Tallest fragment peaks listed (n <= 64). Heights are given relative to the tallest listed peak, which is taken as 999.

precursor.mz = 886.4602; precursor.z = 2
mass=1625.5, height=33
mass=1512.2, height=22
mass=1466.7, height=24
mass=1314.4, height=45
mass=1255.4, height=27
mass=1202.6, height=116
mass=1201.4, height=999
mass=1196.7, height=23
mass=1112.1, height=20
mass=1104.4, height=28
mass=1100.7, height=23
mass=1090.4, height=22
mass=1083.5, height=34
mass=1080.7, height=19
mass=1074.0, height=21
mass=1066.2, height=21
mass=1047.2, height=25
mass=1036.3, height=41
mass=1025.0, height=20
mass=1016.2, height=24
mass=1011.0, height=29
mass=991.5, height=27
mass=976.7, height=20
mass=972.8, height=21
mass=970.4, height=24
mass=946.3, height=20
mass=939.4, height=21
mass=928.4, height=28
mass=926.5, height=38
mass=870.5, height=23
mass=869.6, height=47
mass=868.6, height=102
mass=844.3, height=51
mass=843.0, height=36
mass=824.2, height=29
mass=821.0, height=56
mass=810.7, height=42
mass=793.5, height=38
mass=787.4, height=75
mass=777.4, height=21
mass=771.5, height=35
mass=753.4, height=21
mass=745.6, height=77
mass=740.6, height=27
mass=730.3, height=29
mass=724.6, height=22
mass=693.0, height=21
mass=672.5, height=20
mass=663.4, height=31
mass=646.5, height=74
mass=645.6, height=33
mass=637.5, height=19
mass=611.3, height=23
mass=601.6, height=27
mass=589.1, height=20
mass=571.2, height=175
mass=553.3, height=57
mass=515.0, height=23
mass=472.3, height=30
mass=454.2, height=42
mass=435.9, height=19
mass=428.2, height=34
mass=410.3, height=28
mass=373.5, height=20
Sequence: VVDGSLPMEVVEEQLK [0.99]
Chemical formula: C77H130N18O27S
Monoisotopic mass: 1770.9074 Da
Backbone bonds with an ion: 6 of 15
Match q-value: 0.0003
Measured neutral mass: 1770.906 Da
Matched peaks:
y10	1201.4
b6	571.2
y10+i	1202.6
y14^2	787.4
y7	844.3
y11	1314.4
b9	928.4
y9	1104.4
b12	1255.4

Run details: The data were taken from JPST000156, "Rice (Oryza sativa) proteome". The sample comes from Oryza sativa. Experimental condition: material: undifferentiated cultured cells; extract: tryptic digest. Protein digestion was performed with trypsin. Instrument = LTQ Orbitrap. Fragment masses are of low resolution, good to about 0.5 m/z.